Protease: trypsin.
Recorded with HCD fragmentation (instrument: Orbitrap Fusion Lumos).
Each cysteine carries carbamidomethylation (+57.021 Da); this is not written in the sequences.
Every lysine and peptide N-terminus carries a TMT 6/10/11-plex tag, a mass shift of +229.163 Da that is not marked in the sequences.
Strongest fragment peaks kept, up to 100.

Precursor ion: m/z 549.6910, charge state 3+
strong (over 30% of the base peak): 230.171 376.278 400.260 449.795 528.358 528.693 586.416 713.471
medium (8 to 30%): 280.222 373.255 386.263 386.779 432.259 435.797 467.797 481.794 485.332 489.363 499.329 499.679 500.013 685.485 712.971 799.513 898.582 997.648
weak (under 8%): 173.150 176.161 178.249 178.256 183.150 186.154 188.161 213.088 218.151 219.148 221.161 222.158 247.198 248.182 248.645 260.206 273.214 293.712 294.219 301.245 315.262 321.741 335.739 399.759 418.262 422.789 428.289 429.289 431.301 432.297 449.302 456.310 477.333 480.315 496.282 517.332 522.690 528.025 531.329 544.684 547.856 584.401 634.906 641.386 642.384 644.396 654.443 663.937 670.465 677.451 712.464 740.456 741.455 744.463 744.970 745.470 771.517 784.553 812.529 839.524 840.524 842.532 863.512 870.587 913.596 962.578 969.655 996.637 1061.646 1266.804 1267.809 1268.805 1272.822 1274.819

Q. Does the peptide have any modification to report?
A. Yes - oxidation on M2.

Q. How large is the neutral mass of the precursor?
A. It is 1646.051 Da, since (m/z − 1.00728) × 3 gives that value.

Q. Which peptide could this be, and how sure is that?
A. KM[+15.9949]EVVPLK (0.99)

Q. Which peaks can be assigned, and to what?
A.
230.171  whole tag
293.712  y3++
294.219  b1++
376.278  y1
432.259  b3++
481.794  b4++
489.363  y2
528.358  parent-CH4SO+++
528.693  parent-CH4SO+++ isotope
531.329  b5++
586.416  y3
670.465  b2-CH4SO
685.485  y4
784.553  y5
799.513  b3-CH4SO
863.512  b3
898.582  b4-CH4SO
913.596  y6
962.578  b4
996.637  y7-CH4SO
997.648  b5-CH4SO
1061.646  b5

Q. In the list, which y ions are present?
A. y1, y2, y3, y4, y5 and y6.

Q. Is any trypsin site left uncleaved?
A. 1 missed, following K1.